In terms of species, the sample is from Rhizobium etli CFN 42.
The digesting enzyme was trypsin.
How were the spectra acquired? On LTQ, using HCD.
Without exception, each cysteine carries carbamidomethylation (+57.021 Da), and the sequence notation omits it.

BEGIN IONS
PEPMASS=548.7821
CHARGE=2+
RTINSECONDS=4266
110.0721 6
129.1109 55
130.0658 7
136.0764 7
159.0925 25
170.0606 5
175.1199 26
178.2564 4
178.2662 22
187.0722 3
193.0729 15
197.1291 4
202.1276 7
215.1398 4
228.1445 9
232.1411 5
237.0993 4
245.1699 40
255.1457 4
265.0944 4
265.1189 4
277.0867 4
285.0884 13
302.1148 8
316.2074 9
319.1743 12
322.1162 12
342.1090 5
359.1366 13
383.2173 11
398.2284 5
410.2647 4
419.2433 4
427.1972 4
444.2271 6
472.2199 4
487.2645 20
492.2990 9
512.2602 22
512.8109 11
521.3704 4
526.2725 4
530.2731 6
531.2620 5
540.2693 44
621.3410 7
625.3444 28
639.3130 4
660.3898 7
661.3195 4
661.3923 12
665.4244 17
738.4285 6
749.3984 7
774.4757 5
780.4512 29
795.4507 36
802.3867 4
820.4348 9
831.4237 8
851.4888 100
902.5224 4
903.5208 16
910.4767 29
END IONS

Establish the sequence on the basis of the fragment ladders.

For the precursor at m/z 548.7821 in charge state 2+, the neutral mass is 1095.550 Da.

From a start of water plus a proton (19.018), the y ions read from the C-terminal end:
y1 175.1199: +156.1021 = R
y3 383.2173: +208.0974 = a gap that fits A + H (order open)
y4 512.2602: +129.0429 = E
y5 625.3444: +113.0842 = L/I
y6 738.4285: +113.0841 = L/I
y7 795.4507: +57.0222 = G
y8 910.4767: +115.0260 = D
Subtract the last y ion from the whole peptide (MH+): 186.08 = W

b series, N-terminal residue first, counted from a proton (1.007):
b2 302.1148: +301.1075 = a gap that fits D + W (order open)
b3 359.1366: +57.0218 = G
b4 472.2199: +113.0833 = L/I

The steps fix WDGLLE{208.0974}R, where a mass stands for residues that they leave open. Each L may be isoleucine.

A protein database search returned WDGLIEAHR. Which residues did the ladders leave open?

208.0974 = AH (calculated 208.096)
Calculated mass 1095.546 Da; observed 1095.550 Da.

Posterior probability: 99%
Peak identities: 110.0721: Imm-H, 159.0925: Imm-W, 175.1199: y(1), 302.1148: b(2), 359.1366: b(3), 383.2173: y(3), 398.2284: y(7)^2, 444.2271: a(4), 472.2199: b(4), 512.2602: y(4), 540.2693: prec-17^2, 625.3444: y(5), 738.4285: y(6), 795.4507: y(7), 910.4767: y(8)